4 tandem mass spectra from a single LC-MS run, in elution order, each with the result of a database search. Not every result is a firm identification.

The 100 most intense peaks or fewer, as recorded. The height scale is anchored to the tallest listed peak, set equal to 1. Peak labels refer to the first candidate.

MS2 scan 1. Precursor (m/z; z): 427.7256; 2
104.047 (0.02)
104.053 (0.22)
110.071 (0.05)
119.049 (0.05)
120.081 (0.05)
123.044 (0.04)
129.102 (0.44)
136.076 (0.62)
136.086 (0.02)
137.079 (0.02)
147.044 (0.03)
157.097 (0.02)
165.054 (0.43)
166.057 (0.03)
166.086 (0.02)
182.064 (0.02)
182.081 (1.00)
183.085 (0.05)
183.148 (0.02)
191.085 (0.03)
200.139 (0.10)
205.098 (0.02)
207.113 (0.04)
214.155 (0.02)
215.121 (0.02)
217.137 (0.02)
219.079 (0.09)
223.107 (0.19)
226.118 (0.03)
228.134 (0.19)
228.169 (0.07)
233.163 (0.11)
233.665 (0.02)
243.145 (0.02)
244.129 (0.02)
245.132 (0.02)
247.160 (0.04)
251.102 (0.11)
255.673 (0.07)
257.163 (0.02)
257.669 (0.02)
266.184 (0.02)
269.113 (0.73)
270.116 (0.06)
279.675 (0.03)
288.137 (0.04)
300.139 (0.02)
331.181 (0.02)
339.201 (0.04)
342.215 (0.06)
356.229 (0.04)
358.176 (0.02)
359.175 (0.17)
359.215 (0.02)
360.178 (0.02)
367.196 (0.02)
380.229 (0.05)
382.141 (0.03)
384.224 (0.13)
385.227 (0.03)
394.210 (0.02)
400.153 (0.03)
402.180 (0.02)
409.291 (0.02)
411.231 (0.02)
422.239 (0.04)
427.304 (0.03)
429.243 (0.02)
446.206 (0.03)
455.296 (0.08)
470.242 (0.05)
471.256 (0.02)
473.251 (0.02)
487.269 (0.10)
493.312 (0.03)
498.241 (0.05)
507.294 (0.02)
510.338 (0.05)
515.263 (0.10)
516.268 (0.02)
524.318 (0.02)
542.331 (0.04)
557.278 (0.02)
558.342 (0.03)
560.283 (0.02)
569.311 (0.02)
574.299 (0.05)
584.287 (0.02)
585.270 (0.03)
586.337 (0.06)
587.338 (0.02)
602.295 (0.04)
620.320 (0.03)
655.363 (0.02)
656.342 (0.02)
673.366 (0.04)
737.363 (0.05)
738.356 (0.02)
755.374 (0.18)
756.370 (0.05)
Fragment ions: 182.081 y1 | 269.113 y2 | 400.153 y3 | 755.374 y6 | 228.169 b2 | 342.215 b3 | 455.296 b4 | 586.337 b5 | 673.366 b6 | 251.102 y2-H2O | 382.141 y3-H2O | 737.363 y6-H2O | 569.311 b5-NH3 | 655.363 b6-H2O | 656.342 b6-NH3 | 427.304 a4 | 558.342 a5 | 191.085 MS-CO internal | 200.139 NL-CO internal | 217.137 LM-CO internal | 219.079 MS internal | 228.134 NL internal | 243.145 KN internal | 245.132 LM internal | 356.229 KNL internal | 359.175 NLM internal | 446.206 NLMS internal | 487.269 KNLM internal | 104.053 M immonium | 136.076 Y immonium | 137.079 Y immonium iso1 | 183.085 y1 iso1 | 270.116 y2 iso1 | 360.178 NLM internal iso1 | 587.338 b5 iso1
Best candidate: VKNLMSY
Posterior probability: 90%
Other possibilities: none in contention
Monoisotopic mass: 853.4368 Da; Precursor mass error: -0.1 ppm; Precursor neutral mass: 853.437 Da; Residues whose order the peaks leave open: none

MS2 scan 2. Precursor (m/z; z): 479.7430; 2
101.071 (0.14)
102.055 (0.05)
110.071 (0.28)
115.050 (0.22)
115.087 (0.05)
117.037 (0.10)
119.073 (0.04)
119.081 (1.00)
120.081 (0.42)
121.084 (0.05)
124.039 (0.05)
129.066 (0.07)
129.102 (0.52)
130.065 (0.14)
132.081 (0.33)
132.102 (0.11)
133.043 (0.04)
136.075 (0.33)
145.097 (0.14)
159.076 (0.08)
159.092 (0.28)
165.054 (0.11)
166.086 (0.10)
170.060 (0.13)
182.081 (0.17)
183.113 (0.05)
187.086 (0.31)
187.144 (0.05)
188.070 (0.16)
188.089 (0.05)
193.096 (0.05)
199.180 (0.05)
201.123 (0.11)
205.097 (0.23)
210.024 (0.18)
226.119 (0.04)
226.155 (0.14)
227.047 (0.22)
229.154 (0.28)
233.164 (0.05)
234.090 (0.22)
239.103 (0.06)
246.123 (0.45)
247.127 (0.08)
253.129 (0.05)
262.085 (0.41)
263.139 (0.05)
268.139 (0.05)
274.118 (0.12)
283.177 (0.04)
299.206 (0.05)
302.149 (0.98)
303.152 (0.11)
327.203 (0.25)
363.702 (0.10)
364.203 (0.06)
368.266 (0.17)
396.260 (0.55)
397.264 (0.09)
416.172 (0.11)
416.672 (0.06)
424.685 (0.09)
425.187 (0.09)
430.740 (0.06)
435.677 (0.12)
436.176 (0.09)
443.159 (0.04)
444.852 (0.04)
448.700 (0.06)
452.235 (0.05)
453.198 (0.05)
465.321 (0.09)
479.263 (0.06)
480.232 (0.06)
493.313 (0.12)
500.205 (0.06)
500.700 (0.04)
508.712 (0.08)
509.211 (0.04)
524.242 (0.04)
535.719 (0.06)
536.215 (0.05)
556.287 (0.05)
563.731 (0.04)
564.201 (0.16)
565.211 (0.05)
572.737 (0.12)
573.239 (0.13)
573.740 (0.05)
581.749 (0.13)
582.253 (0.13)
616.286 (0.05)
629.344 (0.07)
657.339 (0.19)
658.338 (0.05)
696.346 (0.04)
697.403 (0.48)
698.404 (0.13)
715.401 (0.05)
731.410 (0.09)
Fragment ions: -
Best candidate: no reliable match
Precursor neutral mass: 957.471 Da

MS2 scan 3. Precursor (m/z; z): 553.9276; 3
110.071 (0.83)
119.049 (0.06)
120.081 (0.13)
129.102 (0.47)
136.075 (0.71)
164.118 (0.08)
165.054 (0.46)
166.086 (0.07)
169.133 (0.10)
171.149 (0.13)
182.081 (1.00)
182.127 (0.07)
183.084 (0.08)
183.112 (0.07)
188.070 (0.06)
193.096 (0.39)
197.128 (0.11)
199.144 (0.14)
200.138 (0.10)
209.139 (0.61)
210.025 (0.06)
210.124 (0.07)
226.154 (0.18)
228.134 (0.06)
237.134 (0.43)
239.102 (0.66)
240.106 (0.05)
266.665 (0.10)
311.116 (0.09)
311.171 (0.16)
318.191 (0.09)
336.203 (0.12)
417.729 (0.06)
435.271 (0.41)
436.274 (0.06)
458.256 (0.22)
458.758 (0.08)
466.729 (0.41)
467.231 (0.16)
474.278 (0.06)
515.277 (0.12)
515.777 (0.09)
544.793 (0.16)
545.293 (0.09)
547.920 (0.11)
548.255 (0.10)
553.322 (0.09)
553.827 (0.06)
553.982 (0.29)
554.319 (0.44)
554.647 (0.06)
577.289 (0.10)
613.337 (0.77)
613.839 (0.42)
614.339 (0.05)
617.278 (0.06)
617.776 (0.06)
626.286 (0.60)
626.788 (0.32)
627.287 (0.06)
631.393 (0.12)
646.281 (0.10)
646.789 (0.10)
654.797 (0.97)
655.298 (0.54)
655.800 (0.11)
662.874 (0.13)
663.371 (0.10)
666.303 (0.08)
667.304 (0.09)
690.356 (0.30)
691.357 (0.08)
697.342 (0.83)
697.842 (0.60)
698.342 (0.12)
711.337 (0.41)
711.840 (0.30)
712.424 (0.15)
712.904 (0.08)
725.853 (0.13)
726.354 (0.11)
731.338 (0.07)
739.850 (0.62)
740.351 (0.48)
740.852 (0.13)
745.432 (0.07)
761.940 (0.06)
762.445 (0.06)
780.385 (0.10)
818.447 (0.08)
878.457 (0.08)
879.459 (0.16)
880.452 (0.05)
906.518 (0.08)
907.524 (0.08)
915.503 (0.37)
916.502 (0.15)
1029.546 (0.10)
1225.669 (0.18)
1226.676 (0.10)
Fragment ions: 182.081 y1 | 239.102 y2 | 311.116 b2 | 466.729 b7++ | 626.286 b10++ | 654.797 b11++ | 711.337 b12++ | 739.850 b13++ | 617.278 b10-H2O++ | 617.776 b10-NH3++ | 646.281 b11-NH3++ | 731.338 b13-NH3++ | 547.920 p-H2O+++ | 228.134 GLG internal | 110.071 H immonium | 120.081 F immonium | 136.075 Y immonium | 183.084 y1 iso1 | 240.106 y2 iso1 | 467.231 b7++ iso1 | 548.255 p-H2O+++ iso1 | 626.788 b10++ iso1 | 627.287 b10++ iso2 | 646.789 b11-NH3++ iso1 | 655.298 b11++ iso1 | 655.800 b11++ iso2 | 711.840 b12++ iso1 | 740.351 b13++ iso1 | 740.852 b13++ iso2
Best candidate: [+42.0106]-MHPRRPDGFDGLGY
Posterior probability: 90%
Other possibilities: none in contention
Monoisotopic mass: 1658.7624 Da; Precursor mass error: -0.8 ppm; From protein: Mitochondrial outer membrane protein SLC25A46 (SLC25A46, Q96AG3); Precursor neutral mass: 1658.761 Da; Residues whose order the peaks leave open: M1-H2, P3-D7, G8-D10

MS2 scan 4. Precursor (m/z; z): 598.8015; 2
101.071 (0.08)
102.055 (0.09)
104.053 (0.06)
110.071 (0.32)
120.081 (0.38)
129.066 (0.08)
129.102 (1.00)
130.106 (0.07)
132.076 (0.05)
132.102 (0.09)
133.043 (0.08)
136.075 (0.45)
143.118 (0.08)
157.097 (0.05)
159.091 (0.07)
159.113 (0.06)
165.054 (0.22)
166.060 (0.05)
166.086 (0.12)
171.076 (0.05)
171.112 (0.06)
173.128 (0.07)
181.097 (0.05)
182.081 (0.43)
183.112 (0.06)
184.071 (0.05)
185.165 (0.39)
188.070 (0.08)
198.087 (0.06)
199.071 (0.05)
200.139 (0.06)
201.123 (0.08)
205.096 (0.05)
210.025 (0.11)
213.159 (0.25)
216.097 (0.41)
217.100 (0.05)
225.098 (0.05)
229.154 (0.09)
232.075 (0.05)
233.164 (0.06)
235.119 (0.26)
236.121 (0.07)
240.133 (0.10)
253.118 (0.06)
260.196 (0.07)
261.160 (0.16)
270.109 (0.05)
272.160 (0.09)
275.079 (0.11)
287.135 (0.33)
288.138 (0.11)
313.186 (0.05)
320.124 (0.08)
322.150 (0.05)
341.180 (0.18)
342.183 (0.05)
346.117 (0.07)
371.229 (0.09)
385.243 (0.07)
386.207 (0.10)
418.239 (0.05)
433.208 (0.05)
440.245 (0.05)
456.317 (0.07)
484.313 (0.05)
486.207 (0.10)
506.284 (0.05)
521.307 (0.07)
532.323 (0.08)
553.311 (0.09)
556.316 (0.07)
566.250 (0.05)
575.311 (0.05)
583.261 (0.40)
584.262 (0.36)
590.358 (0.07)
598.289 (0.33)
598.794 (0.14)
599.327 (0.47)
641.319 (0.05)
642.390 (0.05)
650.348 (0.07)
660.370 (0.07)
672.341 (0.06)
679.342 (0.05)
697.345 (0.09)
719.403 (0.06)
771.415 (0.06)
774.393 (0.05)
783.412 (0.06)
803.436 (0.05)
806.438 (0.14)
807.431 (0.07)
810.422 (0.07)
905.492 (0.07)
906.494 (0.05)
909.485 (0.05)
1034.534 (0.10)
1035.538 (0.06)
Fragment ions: 182.081 y1 | 253.118 y2 | 213.159 b2 | 371.229 b4 | 484.313 b5 | 185.165 a2 | 456.317 a5 | 133.043 C(cam) immonium | 136.075 Y immonium
Best candidate: LVTGISVNC[+57.0215]AY
Posterior probability: 85%
Other possibilities: none in contention
Monoisotopic mass: 1195.5907 Da; Precursor mass error: -1.9 ppm; From protein: Plasma membrane calcium-transporting ATPase 1 (ATP2B1, P20020); Precursor neutral mass: 1195.588 Da; Residues whose order the peaks leave open: L1-V2, T3-G4, S6-C9

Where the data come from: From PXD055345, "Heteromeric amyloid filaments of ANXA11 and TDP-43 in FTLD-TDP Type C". The specimen is from Homo sapiens. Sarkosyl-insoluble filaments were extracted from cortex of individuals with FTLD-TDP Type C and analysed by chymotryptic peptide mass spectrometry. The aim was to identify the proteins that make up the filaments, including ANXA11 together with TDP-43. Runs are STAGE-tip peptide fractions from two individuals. Conditions of this sample: material: prefrontal cortex, sarkosyl-insoluble filament extract; clinical group: FTLD-TDP type C; extract: sarkosyl-insoluble, chymotrypsin digest; fraction: 4. Digestion enzyme: chymotrypsin. Run on Q Exactive Plus, fragmented with HCD.